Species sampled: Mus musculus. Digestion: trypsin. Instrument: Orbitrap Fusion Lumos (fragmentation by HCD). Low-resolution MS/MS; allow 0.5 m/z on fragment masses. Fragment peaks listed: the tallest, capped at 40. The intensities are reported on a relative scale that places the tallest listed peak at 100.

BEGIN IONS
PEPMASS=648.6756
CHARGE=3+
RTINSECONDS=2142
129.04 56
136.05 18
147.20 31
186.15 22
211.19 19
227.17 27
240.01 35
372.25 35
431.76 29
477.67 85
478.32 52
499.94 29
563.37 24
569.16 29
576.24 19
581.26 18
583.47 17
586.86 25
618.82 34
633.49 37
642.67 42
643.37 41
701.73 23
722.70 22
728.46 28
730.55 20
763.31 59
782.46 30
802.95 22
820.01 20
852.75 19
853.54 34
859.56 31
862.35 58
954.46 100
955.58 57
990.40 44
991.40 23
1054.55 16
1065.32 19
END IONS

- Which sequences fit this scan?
  (pyro)-QKPPEAEVQPEDGALPKK, 99%

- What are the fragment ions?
  954.46: y9, 477.67: y9^2, 763.31: b7, 862.35: b8, 955.58: y9 13C, 129.04: y1-H2O, 990.40: b9, 642.67: precursor-H2O^3, 240.01: b2, 372.25: y3, 147.20: y1, 569.16: y16^3, 728.46: y7, 991.40: b9 13C, 730.55: b14^2, 852.75: y16^2